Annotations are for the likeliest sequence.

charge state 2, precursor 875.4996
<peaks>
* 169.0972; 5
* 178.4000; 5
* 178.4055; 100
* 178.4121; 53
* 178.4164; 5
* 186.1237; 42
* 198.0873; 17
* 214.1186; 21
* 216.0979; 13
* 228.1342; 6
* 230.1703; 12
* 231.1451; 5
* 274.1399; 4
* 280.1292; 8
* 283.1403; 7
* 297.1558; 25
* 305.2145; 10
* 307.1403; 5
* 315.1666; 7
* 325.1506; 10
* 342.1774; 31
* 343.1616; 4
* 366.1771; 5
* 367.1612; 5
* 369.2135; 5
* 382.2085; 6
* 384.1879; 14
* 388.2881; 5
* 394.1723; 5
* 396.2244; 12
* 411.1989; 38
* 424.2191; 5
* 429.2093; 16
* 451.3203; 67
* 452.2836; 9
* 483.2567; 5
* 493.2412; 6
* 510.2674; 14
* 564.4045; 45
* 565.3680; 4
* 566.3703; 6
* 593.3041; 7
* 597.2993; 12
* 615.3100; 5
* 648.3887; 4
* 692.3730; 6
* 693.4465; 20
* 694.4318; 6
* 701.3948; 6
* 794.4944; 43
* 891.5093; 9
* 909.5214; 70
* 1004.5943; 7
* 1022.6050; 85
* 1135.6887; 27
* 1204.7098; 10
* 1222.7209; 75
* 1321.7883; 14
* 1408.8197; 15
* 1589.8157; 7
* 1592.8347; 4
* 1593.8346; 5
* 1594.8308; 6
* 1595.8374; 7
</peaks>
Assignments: 451.3203 y1 | 564.4045 y2 | 693.4465 y3 | 794.4944 y4 | 909.5214 y5 | 1022.6050 y6 | 1135.6887 y7 | 1222.7209 y8 | 1321.7883 y9 | 1408.8197 y10 | 214.1186 b2 | 342.1774 b3 | 429.2093 b4 | 615.3100 b6 | 891.5093 y5-H2O | 1004.5943 y6-H2O | 1204.7098 y8-H2O | 325.1506 b3-NH3 | 411.1989 b4-H2O | 510.2674 b5-H2O | 597.2993 b6-H2O | 186.1237 a2 | 198.0873 internal-QS-H2O | 216.0979 internal-QS | 228.1342 internal-VQ | 274.1399 internal-SVS | 297.1558 internal-VQS-H2O | 315.1666 internal-VQS | 305.2145 intact tag
Suggested sequence: NVQSVSIIDTELK(tmtpro) (confidence 0.99)
Theoretical neutral mass: 1748.9845 Da | Explained intensity: 68% | From protein: Pachytene checkpoint protein 2 homolog (TRIP13, Q15645) | Residues: 69-81 | Organism: Homo sapiens | Measured neutral mass: 1748.985 Da

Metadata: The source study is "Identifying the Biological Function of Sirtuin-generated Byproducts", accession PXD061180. The sample material stems from Homo sapiens. The peptides come from proteins digested with trypsin. How were the spectra acquired? On Orbitrap Fusion Lumos, using HCD.